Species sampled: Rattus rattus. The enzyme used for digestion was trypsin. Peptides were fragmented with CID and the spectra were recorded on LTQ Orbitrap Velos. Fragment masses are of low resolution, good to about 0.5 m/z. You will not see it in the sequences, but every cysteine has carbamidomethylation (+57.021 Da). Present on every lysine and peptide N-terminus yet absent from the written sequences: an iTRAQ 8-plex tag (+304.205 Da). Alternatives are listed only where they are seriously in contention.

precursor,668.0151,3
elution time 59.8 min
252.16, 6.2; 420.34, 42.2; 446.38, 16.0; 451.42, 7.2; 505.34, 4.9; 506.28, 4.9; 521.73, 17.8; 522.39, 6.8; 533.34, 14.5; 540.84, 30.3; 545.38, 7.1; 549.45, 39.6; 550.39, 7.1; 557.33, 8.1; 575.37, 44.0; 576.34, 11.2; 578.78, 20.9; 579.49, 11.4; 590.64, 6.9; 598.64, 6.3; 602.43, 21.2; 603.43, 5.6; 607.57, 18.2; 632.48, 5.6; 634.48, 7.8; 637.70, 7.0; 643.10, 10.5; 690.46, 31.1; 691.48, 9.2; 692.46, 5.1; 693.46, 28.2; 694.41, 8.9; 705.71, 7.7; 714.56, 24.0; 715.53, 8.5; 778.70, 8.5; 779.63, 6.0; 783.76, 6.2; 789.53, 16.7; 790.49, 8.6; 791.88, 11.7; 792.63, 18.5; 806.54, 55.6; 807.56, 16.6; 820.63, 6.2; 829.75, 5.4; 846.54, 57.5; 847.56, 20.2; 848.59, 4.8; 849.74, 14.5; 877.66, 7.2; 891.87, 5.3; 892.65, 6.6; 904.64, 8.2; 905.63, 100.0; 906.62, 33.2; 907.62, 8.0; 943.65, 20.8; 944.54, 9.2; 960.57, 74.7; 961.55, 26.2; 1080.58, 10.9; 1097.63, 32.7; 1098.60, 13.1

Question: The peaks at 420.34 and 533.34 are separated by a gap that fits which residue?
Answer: The residue mass of leucine or isoleucine (L/I) is 113.08, which matches the gap of 113.00.

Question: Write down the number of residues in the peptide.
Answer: 15 residues in total.

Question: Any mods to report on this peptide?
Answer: No, none.

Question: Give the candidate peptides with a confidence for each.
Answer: DLCLVHNGVDETLGR, 0.99

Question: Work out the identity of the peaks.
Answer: 420.34 = b1+, 446.38 = y4+, 505.34 = a2+, 533.34 = b2+, 549.45 = y10++, 557.33 = y5-H2O+, 575.37 = y5+, 576.34 = y5+ 13C, 578.78 = b7++, 607.57 = b8++, 690.46 = y6+, 691.48 = y6+ 13C, 693.46 = b3+, 694.41 = b3+ 13C, 714.56 = b10++, 789.53 = y7+, 790.49 = y7+ 13C, 791.88 = y14++, 806.54 = b4+, 807.56 = b4+ 13C, 820.63 = b12-H2O++, 829.75 = b12++, 846.54 = y8+, 847.56 = y8+ 13C, 905.63 = b5+, 906.62 = b5+ 13C, 960.57 = y9+, 961.55 = y9+ 13C, 1080.58 = y10-NH3+, 1097.63 = y10+, 1098.60 = y10+ 13C

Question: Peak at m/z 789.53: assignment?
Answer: At m/z 789.53 the ion is y7+, which denotes the last 7 residues (VDETLGR), charge 1+.

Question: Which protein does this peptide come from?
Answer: 55 kDa erythrocyte membrane protein (Mpp1, Q6F6B2, Rattus norvegicus), residues 432 to 446.